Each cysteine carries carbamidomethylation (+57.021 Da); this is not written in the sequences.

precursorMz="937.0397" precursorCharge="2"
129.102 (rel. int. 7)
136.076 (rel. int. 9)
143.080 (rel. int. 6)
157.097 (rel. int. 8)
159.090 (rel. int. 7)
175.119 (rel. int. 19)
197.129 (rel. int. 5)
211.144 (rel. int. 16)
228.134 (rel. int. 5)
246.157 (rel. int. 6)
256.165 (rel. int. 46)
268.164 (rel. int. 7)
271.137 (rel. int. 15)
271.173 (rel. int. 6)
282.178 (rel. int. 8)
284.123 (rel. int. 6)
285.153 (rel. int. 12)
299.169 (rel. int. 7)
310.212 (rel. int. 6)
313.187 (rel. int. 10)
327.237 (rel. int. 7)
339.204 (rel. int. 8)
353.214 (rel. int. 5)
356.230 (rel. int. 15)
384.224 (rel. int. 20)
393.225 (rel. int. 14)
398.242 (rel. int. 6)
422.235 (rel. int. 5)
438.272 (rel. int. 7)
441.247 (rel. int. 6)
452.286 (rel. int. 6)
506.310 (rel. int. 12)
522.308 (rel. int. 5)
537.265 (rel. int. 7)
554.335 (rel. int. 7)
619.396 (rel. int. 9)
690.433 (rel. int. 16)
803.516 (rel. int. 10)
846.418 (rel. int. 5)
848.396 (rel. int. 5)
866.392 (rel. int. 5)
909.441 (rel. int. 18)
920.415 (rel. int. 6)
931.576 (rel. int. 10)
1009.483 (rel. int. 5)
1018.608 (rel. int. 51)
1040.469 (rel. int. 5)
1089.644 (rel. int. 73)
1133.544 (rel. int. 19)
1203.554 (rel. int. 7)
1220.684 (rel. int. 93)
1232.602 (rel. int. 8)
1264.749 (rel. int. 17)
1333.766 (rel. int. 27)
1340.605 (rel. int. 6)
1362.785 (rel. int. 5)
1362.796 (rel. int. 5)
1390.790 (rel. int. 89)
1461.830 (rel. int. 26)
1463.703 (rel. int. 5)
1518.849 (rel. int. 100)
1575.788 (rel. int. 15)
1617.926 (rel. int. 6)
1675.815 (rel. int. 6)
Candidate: VGVVGAGLMASQLALLFAR
Match confidence: secure, 99%
Monoisotopic mass: 1872.0655 Da | Explained intensity: 65% | Taxon: Streptomyces rimosus
Fragment assignments:
y(15): 1518.849
y(11): 1220.684
y(13): 1390.790
y(10): 1089.644
y(9): 1018.608
b(3): 256.165
y(12): 1333.766
y(14): 1461.830
y(1): 175.119
y(6): 690.433
y(3): 393.225
y(4): 506.310
y(7): 803.516
internal-QLA: 313.187
y(8): 931.576
y(5): 619.396
b(2): 157.097
a(2): 129.102
y(2): 246.157
y(16): 1617.926
internal-VGA: 228.134
b(7)-H2O: 522.308

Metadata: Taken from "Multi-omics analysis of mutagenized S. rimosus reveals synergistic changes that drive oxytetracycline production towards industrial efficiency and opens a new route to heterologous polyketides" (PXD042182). The sample under study is from Streptomyces rimosus subsp. rimosus. The sample: material: cells. Protein digestion was performed with trypsin. The mass spectrometer was Q Exactive HF. Peaks come from MaxQuant's processed lists, in which most multiply charged fragments are given as 1+.